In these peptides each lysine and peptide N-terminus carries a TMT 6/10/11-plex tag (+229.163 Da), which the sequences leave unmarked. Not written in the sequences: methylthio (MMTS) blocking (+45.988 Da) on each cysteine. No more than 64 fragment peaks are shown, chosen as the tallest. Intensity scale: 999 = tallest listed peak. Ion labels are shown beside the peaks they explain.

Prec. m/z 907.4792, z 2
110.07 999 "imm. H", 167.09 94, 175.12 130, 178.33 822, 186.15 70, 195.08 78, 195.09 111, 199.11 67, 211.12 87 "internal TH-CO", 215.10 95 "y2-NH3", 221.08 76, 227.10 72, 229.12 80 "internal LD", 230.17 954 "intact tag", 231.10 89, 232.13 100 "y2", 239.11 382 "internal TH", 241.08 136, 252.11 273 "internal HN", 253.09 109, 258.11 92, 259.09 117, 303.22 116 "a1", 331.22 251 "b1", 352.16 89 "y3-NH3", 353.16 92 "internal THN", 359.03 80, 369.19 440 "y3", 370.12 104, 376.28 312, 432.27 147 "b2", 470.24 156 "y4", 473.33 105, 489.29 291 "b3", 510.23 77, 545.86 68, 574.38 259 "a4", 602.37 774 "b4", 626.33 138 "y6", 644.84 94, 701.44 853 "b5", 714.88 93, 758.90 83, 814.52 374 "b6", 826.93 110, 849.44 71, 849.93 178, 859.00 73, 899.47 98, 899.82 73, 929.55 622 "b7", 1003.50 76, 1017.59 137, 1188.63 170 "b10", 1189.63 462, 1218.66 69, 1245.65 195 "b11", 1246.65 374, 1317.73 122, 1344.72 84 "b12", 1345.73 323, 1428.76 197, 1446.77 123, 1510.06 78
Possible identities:
1. TTGIVLDSGDGVTHNV 0.99
Modified residues: only the fixed ones
Formula: C74[13C]4H129N20[15N]O28
Mass error: +1.0 ppm
Matched intensity: 59%
Cleavages seen: 12 of 15
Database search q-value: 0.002
Termini: one end was not made by the enzyme
Residues whose order the peaks leave open: S8-D10, N15-V16

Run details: Derived from Mus musculus. Sample conditions: strain: C57BL/6J; material: quadriceps muscle; extract: TiO2 phosphopeptide enrichment (acetyl-lysine flow-through); sex: male; mixed groups: young, aged, aged + Corylin, pooled reference. Proteolysis was carried out with trypsin. The instrument used was Orbitrap Fusion Lumos.